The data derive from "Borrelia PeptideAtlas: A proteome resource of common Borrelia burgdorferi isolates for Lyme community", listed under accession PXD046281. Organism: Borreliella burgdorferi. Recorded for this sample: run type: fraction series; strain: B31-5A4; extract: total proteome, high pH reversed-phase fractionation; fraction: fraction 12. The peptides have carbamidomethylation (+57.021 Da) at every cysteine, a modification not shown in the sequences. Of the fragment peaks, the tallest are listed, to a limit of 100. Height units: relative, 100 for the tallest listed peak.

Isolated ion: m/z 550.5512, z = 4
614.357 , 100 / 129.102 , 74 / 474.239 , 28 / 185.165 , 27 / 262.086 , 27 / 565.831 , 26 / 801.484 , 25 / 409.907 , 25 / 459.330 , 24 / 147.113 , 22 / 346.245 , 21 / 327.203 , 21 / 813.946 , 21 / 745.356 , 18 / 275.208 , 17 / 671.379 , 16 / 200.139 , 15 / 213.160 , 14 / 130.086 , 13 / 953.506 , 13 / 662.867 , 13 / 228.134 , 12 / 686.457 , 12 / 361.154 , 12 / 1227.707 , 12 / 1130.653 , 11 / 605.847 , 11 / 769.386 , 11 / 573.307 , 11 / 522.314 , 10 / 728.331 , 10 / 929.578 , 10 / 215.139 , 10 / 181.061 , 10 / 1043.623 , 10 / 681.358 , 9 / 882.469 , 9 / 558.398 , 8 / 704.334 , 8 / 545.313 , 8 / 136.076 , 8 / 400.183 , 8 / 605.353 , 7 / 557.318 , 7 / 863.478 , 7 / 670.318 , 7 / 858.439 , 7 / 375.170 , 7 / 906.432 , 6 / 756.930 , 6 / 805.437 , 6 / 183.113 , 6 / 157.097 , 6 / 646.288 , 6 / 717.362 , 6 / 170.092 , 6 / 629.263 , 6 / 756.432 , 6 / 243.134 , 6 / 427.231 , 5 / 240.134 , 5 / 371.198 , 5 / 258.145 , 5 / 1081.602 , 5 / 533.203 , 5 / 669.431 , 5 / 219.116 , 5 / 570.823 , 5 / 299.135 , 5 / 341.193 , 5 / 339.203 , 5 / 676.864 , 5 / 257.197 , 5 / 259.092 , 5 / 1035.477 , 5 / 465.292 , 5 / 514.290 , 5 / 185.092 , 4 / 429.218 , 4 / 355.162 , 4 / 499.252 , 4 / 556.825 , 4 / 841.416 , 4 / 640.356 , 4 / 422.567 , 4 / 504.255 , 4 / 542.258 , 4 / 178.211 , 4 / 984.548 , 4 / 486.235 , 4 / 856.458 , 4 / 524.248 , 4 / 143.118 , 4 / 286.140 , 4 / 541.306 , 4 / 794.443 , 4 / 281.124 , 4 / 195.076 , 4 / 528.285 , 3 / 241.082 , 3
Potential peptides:
* VLNM[Oxidation]VN[Deamidated]GLNPSNKDQVLAKK 99%
PTMs: oxidation on M4 and deamidation on N6
Error: +1.3 ppm
Intensity explained: 79%
Cleavages seen: 18 of 19
Observed mass: 2198.176 Da
Annotated peaks: {"129.102": "y1-H2O", "130.086": "y1-NH3", "147.113": "y1", "157.097": "int. PS-CO", "185.092": "int. PS", "185.165": "a2", "200.139": "int. AK", "213.160": "b2", "228.134": "int. LN", "257.197": "y2-H2O", "262.086": "int. NM[Oxidation]", "275.208": "y2", "281.124": "int. NPS-H2O", "286.140": "int. N[Deamidated]GL", "299.135": "int. NPS", "327.203": "b3", "346.245": "y3", "361.154": "int. NM[Oxidation]V", "375.170": "int. LNM[Oxidation]", "400.183": "int. N[Deamidated]GLN", "409.907": "y11 3+", "427.231": "int. PSNK", "459.330": "y4", "465.292": "y8 2+", "474.239": "b4", "486.235": "int. NKDQ", "522.314": "y9 2+", "542.258": "int. PSNKD", "545.313": "a5", "556.825": "y10-H2O 2+", "557.318": "y10-NH3 2+", "558.398": "y5", "565.831": "y10 2+", "573.307": "b5", "605.353": "y11-H2O 2+", "605.847": "y11-NH3 2+", "614.357": "y11 2+", "662.867": "y12-NH3 2+", "669.431": "y6-NH3", "670.318": "b6-H2O", "671.379": "y12 2+", "681.358": "b7-CH4SO", "686.457": "y6", "717.362": "a7", "728.331": "b7-NH3", "745.356": "b7", "756.432": "y14 2+", "756.930": "y14 2+ isotope", "794.443": "b8-CH4SO", "801.484": "y7", "805.437": "y15-NH3 2+", "813.946": "y15 2+", "841.416": "b8-NH3", "858.439": "b8", "863.478": "y16 2+", "929.578": "y8", "1043.623": "y9", "1130.653": "y10", "1227.707": "y11"}